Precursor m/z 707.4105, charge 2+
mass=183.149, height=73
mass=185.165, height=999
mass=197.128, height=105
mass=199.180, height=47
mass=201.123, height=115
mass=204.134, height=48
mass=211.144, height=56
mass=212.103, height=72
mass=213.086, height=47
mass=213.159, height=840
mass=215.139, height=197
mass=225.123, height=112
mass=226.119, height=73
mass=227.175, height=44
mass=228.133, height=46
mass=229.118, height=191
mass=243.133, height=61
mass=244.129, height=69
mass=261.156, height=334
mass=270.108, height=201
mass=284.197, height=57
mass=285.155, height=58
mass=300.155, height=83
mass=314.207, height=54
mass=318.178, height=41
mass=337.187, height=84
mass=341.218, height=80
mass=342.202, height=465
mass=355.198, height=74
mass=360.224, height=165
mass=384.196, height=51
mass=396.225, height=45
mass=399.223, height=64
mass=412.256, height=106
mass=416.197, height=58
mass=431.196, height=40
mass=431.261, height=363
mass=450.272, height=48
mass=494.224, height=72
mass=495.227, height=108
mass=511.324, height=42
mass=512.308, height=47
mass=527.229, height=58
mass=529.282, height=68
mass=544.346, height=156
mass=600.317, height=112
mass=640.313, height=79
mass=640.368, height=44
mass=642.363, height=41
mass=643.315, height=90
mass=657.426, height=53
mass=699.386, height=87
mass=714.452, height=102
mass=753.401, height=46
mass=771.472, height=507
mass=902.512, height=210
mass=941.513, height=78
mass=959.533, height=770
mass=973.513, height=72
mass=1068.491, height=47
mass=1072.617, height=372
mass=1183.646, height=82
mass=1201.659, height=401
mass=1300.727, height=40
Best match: IVELGMGGLLAVNK
Match confidence: confident, 99%
Modifications: none
Chemical formula: C63H112N16O18S
Error: +0.2 ppm
Intensity explained: 76%
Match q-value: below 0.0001
Protein: Probable cytosol aminopeptidase (pepA, Q8KD74)
Residues: 231-244
Protein's organism: Chlorobaculum tepidum
Peaks accounted for: 261.16 -> y2; 360.22 -> y3; 431.26 -> y4; 544.35 -> y5; 657.43 -> y6; 714.45 -> y7; 771.47 -> y8; 902.51 -> y9; 959.53 -> y10; 1072.62 -> y11; 1201.66 -> y12; 1300.73 -> y13; 213.16 -> b2; 342.20 -> b3; 512.31 -> b5; 244.13 -> y2-NH3; 1183.65 -> y12-H2O; 185.17 -> a2; 314.21 -> a3; 199.18 -> int. LL-CO; 201.12 -> int. VE-CO; 215.14 -> int. EL-CO; 225.12 -> int. EL-H2O; 227.18 -> int. LL; 228.13 -> int. GGL; 229.12 -> int. VE; 243.13 -> int. EL; 284.20 -> int. GLL; 285.16 -> int. AVN; 300.16 -> int. ELG; 341.22 -> int. GGLL; 399.22 -> int. VELG; 431.20 -> int. ELGM

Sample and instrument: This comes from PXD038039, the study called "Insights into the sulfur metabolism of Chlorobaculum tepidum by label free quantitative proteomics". Derived from Chlorobaculum tepidum TLS. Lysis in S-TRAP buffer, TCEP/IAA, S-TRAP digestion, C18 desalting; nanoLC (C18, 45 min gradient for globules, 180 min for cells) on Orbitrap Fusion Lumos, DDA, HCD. Sample details: material: whole cell lysate; time: 20 hours post incubation. Protein cleavage by trypsin. Fragmented by HCD.